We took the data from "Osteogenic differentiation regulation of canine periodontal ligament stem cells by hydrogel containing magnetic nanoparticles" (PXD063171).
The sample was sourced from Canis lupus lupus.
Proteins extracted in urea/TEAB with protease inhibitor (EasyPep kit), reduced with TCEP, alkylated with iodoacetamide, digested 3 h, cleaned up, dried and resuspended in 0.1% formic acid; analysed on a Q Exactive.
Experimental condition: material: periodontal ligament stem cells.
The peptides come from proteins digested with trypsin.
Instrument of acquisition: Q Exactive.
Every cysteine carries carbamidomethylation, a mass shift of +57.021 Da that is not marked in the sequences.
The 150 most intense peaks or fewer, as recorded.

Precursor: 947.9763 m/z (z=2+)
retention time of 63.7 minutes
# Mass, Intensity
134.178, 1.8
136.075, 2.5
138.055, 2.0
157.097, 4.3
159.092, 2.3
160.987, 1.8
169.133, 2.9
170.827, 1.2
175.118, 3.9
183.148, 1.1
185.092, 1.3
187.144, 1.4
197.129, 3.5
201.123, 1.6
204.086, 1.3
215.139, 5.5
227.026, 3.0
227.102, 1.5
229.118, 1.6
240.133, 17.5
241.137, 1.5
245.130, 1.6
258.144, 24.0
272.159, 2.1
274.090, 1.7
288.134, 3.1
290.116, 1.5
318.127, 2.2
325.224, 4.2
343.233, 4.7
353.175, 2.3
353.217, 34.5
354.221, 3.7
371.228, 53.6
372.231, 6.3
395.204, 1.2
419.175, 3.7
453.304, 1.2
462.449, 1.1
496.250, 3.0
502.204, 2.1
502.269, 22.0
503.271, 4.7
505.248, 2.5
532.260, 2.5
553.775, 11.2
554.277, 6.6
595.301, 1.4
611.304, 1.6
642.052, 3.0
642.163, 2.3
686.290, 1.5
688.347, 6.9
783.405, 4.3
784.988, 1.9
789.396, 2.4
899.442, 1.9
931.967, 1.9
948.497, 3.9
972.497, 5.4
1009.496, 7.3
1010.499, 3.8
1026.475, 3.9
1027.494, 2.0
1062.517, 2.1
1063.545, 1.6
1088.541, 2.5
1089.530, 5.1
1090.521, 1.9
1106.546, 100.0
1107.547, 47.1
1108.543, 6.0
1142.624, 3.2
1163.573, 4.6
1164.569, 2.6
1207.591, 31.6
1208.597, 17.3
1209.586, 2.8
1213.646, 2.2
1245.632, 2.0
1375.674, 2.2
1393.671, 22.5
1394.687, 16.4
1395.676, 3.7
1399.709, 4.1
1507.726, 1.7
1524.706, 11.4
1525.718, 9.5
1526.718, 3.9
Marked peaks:
m/z 175.118: y1
m/z 395.204: y3
m/z 496.250: y4
m/z 783.405: y7
m/z 1009.496: y9
m/z 505.248: y9^2
m/z 1106.546: y10
m/z 553.775: y10^2
m/z 1207.591: y11
m/z 1393.671: y12
m/z 1524.706: y13
m/z 157.097: b1
m/z 258.144: b2
m/z 371.228: b3
m/z 502.269: b4
m/z 688.347: b5
m/z 789.396: b6
m/z 1088.541: y10-H2O
m/z 1089.530: y10-NH3
m/z 595.301: y11-H2O^2
m/z 1375.674: y12-H2O
m/z 240.133: b2-H2O
m/z 353.217: b3-H2O
m/z 343.233: a3
m/z 187.144: int(TI-CO)
m/z 197.129: int(TI-H2O)
m/z 201.123: int(TV)
m/z 215.139: int(TI)
m/z 227.102: int(PE)
m/z 245.130: int(IM)
m/z 288.134: int(WT)
m/z 318.127: int(MW)
m/z 419.175: int(MWT)
m/z 532.260: int(TIMW)
m/z 611.304: int(PPESTV)
m/z 136.075: imm. Y
m/z 159.092: imm. W
m/z 241.137: b2-H2O isotope
m/z 354.221: b3-H2O isotope
m/z 372.231: b3 isotope
m/z 503.271: b4 isotope
m/z 554.277: y10^2 isotope
m/z 1010.499: y9 isotope
m/z 1107.547: y10 isotope
m/z 1108.543: y10 2nd isotope
m/z 1208.597: y11 isotope
m/z 1525.718: y13 isotope
m/z 1526.718: y13 2nd isotope
ID: [Carbamyl]-ITIMWTPPESTVTGYR (probable)
Modifications: carbamylation on the N-terminus
Chemical formula: C85H131N21O26S
Monoisotopic mass: 1893.9295 Da
Explained intensity: 83%
Bond coverage: 11 of 15
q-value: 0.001